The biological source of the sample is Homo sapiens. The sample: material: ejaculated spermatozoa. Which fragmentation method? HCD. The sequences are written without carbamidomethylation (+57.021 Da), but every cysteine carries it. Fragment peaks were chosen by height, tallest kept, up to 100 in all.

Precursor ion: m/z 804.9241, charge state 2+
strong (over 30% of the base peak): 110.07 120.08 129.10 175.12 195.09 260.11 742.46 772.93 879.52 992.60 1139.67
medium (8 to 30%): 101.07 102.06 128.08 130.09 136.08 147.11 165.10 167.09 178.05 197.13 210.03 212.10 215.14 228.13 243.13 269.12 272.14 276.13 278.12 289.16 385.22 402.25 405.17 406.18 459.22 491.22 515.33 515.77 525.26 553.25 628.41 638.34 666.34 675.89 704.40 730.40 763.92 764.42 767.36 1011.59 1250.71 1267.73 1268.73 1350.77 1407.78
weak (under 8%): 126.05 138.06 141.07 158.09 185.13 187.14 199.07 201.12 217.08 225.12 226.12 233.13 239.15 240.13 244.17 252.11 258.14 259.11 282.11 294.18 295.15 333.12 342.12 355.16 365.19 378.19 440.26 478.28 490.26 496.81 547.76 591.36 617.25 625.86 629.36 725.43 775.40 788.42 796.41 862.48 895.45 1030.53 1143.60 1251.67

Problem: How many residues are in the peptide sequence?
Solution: 13 residues in total.

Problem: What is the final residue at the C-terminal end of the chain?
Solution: Arginine, symbol R.

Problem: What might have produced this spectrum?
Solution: HGM[Oxidation]QFLHNLILNR
Estimated probability: 0.99

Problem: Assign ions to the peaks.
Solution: y1+ at 175.12; y2+ at 289.16; y3+ at 402.25; y4+ at 515.33; y5+ at 628.41; y6+ at 742.46; y7+ at 879.52; y7++ at 440.26; y8+ at 992.60; y8++ at 496.81; y9+ at 1139.67; y10+ at 1267.73; b2+ at 195.09; b3+ at 342.12; b5+ at 617.25; b8++ at 491.22; b9++ at 547.76; y1-NH3+ at 158.09; y2-NH3+ at 272.14; y3-NH3+ at 385.22; y6-NH3+ at 725.43; y7-NH3+ at 862.48; y10-NH3+ at 1250.71; y10-NH3++ at 625.86; y11-CH4SO+ at 1350.77; y12-CH4SO+ at 1407.78; b3-CH4SO+ at 278.12; b4-CH4SO+ at 406.18; b5-CH4SO+ at 553.25; b6-CH4SO+ at 666.34; b9-CH4SO+ at 1030.53; b10-CH4SO+ at 1143.60; a2+ at 167.09; parent-CH4SO++ at 772.93; parent-NH3++ at 796.41; internal-NL at 228.13; internal-HN at 252.11; internal-QF at 276.13; internal-GM[Oxidation]Q at 333.12; internal-LHNL at 478.28; imm(Q) at 101.07; imm(H) at 110.07; imm(F) at 120.08; y10+ 13C at 1268.73

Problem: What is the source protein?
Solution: Leucine-rich repeat-containing protein 37B (LRRC37B, Q96QE4), residues 651 to 663.

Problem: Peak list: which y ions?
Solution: y1, y2, y3, y4, y5, y6, y7, y8, y9 and y10.

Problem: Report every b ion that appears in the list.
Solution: b2, b3, b5, b8 and b9.